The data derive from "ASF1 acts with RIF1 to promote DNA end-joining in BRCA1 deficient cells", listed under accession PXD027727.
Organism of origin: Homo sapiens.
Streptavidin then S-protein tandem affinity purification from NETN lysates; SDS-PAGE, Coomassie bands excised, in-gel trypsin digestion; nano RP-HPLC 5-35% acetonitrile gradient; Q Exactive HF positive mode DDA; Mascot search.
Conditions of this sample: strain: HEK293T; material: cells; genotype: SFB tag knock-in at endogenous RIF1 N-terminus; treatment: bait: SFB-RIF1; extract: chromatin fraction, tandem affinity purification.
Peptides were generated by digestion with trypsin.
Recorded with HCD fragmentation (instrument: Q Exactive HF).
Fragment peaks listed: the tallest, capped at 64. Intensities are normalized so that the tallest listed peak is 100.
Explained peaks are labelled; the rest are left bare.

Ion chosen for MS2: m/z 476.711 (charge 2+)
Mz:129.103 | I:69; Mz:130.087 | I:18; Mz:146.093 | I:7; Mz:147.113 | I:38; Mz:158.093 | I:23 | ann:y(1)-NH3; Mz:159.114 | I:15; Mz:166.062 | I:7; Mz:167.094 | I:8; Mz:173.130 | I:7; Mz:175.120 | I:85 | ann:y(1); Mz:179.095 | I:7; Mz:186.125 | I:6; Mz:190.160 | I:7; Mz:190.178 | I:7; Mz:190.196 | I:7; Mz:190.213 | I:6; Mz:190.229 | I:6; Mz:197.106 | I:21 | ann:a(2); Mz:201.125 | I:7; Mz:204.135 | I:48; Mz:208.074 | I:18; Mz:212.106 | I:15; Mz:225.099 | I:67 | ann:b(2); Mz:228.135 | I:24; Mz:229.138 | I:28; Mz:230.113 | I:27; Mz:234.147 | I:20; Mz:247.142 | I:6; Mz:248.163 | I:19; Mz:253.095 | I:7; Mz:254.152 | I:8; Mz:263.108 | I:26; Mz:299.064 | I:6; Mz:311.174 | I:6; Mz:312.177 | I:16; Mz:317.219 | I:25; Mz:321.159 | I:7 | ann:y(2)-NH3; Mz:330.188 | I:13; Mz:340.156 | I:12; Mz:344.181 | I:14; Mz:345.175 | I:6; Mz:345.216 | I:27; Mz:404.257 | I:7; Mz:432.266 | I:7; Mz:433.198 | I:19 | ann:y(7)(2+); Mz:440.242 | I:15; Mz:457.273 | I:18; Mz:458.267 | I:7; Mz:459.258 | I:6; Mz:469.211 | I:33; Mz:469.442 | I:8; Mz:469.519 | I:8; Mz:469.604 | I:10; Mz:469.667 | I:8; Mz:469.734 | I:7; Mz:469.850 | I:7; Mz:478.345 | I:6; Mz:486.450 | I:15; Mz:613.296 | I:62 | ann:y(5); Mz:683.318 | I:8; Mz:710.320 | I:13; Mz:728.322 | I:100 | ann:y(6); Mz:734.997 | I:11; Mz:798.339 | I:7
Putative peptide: SHDSSTYR (confident)
Modified residues: none | Cleavages seen: 4 of 7 | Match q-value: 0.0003 | Protein: THO complex subunit 2 (THOC2, Q8NI27) | Residues whose order the peaks leave open: S4-Y7